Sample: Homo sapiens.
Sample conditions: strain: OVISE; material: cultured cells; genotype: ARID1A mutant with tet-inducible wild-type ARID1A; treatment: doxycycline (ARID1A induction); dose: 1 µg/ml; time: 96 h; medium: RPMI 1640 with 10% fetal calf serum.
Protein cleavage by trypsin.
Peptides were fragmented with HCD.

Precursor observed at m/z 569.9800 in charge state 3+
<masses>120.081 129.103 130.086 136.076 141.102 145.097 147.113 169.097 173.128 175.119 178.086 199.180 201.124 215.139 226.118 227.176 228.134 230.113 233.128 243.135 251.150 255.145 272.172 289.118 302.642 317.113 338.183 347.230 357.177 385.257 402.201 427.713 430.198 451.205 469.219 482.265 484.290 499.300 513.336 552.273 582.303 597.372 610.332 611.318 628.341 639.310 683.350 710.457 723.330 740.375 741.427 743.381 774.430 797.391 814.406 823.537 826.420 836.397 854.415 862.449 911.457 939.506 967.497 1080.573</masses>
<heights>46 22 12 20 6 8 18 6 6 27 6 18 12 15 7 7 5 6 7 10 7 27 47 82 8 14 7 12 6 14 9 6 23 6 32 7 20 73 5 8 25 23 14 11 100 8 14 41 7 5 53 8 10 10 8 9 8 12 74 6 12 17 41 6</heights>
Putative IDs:
#1 [Acetyl]-AFAHITGGGLLENIPR	99%
PTMs: acetylation on the N-terminus
Molecular formula: C77H122N22O22
Theoretical neutral mass: 1706.9104 Da
Precursor error: +4.5 ppm
Organism: Homo sapiens
Order not shown by the fragments: A1-H4
Peak identities: y5+ 628.341, b9+ 854.415, y4+ 499.300, y6+ 741.427, y2+ 272.172, immonium F 120.081, b10+ 967.497, b4+ 469.219, y2-NH3+ 255.145, y1+ 175.119, b5+ 582.303, internal LL-CO 199.180, a10+ 939.506, internal IT 215.139, y5-H2O+ 610.332, b6+ 683.350, y3+ 385.257, b9-H2O+ 836.397, y5-NH3+ 611.318, b8+ 797.391, internal LE 243.135, a9+ 826.420, internal LL 227.176, y4-NH3+ 482.265, a2+ 233.128, internal HI 251.150, b11+ 1080.573, b4-H2O+ 451.205, b9++ 427.713, internal LEN 357.177, internal NI 228.134, b7+ 740.375